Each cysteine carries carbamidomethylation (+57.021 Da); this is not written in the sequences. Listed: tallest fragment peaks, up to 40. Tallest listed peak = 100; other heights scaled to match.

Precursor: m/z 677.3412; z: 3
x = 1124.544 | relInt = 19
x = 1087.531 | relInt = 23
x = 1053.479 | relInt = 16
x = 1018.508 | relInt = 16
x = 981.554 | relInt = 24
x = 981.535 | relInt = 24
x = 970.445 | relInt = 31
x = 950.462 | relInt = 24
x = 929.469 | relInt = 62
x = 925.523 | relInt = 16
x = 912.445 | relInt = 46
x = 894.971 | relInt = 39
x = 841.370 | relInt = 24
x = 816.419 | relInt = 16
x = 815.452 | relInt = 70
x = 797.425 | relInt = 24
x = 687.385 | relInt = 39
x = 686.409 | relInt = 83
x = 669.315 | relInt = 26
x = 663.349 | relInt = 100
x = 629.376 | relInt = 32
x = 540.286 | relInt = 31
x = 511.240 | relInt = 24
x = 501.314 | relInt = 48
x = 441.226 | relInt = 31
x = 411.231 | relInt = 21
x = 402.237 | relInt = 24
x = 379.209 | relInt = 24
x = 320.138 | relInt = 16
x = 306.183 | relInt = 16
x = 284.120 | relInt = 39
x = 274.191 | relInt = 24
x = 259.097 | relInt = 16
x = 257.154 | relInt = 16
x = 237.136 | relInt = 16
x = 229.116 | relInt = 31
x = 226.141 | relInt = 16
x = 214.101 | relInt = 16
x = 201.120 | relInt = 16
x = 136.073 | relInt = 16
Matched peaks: 274.191 y2 +VR, 402.237 y3 +Q, 501.314 y4 +V, 629.376 y5 +Q, 686.409 y6 +G, 815.452 y7 +E, 929.469 y8 +N, 663.349 y12^2, 229.116 b2 +VE, 257.154 y2-NH3, 797.425 y7-H2O, 912.445 y8-NH3, 970.445 b9-H2O, 201.120 a2, 259.097 internal-EE, 284.120 internal-PDA
Leading candidate: VEEFSLPDALNEGQVQVR, 99%
Modified residues: none | Formula: C88H140N24O31 | Precursor error: -4.9 ppm | Neutral mass: 2029.002 Da

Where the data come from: Peptides were produced with trypsin as the protease.